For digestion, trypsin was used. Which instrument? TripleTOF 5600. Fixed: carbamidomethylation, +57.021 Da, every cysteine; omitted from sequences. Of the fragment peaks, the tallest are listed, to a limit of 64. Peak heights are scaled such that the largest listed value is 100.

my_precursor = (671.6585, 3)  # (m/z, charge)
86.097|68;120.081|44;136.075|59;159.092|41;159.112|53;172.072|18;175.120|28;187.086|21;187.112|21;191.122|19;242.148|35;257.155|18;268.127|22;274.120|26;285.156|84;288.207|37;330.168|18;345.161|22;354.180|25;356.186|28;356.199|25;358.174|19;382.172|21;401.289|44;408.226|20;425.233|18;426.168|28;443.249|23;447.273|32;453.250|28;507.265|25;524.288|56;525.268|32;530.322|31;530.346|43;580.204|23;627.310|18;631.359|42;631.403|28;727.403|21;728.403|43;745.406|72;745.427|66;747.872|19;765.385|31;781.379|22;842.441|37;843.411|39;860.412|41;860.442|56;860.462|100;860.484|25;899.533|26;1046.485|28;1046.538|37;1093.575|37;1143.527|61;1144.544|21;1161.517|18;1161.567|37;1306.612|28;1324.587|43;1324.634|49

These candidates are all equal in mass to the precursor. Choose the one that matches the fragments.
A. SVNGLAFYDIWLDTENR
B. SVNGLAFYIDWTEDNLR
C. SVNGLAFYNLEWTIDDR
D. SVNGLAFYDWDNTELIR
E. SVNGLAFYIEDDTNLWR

Answer: D (SVNGLAFYDWDNTELIR). b and y ions with a match: 5 for A, 5 for B, 4 for C, 10 for D and 5 for E.

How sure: very high
Peak identities: 175.120 y1, 288.207 y2, 401.289 y3, 530.322 y4, 745.427 y6, 860.442 y7, 1046.538 y8, 1161.567 y9, 1324.634 y10, 187.112 b2, 358.174 b4, 257.155 y4-NH3 2+, 727.403 y6-H2O, 728.403 y6-NH3, 842.441 y7-H2O, 843.411 y7-NH3, 1144.544 y9-NH3, 1306.612 y10-H2O, 453.250 b5-H2O, 524.288 b6-H2O, 525.268 b6-NH3, 159.112 a2, 172.072 internal-NG, 285.156 internal-NGL, 356.199 internal-NGLA, 426.168 internal-FYD, 86.097 immonium L/I, 120.081 immonium F, 136.075 immonium Y, 159.092 immonium W